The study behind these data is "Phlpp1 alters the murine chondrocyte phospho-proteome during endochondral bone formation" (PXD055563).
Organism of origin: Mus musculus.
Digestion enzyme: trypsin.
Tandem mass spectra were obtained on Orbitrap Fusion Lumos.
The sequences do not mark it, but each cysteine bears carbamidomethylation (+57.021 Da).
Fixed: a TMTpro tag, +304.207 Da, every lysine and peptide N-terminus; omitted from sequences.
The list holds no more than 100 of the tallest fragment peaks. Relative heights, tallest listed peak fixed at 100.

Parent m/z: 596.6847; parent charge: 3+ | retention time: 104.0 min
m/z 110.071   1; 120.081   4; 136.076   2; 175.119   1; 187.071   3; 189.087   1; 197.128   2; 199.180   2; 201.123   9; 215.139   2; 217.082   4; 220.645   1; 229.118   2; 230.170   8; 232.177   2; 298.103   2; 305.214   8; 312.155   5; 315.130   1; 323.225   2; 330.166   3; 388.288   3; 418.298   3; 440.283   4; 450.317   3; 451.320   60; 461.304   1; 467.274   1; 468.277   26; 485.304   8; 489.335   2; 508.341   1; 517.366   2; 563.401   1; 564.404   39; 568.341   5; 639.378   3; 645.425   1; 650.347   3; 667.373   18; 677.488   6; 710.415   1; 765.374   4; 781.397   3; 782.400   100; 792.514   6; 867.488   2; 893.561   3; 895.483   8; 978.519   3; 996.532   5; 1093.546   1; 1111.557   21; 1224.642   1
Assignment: YQADITDLLK 99%
PTMs: only the fixed ones
Formula: C69[13C]14H136N14[15N]4O24
Calculated monoisotopic mass: 1787.0326 Da
Mass error: -0.2 ppm
Bond coverage: 8 of 9
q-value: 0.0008
From protein: Metastasis-associated protein MTA1 (Mta1, Q8K4B0)
Location: 173-182
Explained peaks: [(782.40, "b4"), (451.32, "y1"), (564.40, "y2"), (468.28, "b1"), (1111.56, "b7"), (667.37, "b3"), (201.12, "int DI-CO"), (305.21, "tag ion"), (895.48, "b5"), (677.49, "y3"), (792.51, "y4"), (568.34, "a2"), (996.53, "b6"), (312.16, "int DIT-H2O"), (440.28, "a1"), (765.37, "b4-NH3"), (217.08, "int TD"), (330.17, "int DIT"), (650.35, "b3-NH3"), (187.07, "int AD"), (978.52, "b6-H2O"), (893.56, "y5"), (639.38, "a3"), (197.13, "int IT-H2O"), (229.12, "int DI"), (136.08, "imm(Y)"), (215.14, "int IT"), (867.49, "a5"), (315.13, "int QAD"), (1093.55, "b7-H2O"), (189.09, "int TD-CO"), (1224.64, "b8")]